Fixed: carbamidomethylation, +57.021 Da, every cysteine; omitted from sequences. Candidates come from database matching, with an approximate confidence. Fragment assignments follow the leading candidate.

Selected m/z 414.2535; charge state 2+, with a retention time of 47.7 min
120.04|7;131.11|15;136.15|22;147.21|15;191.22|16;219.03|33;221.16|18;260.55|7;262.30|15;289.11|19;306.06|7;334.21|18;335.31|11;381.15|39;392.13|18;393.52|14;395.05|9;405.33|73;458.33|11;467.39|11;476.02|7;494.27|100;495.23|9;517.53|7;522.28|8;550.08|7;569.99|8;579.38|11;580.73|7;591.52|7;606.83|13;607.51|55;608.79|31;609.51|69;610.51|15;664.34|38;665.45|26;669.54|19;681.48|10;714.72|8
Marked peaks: 381.15 -> y3, 494.27 -> y4, 607.51 -> y5, 664.34 -> y6, 221.16 -> b2, 334.21 -> b3, 306.06 -> a3, 405.33 -> precursor-H2O++, 495.23 -> y4 iso1
Potential peptides:
  YGIILDK(+6.02) | high, 98%
Modifications: a heavy SILAC label on K7 | Chemical formula: C33[13C]6H64N8O11 | Monoisotopic mass: 826.4896 Da | Source protein: Alanine--tRNA ligase, mitochondrial (ALA1, P40825) | Residues: 549-555 | Organism: Saccharomyces cerevisiae

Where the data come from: The sample material stems from Saccharomyces cerevisiae. Sample conditions: run type: fraction series; material: daughter cells; time: one synchronized cell cycle from virgin G1 cells; fraction: 9. The digesting enzyme was trypsin. Spectrometer: LTQ Orbitrap. The fragment scans are low resolution (about ±0.5 m/z).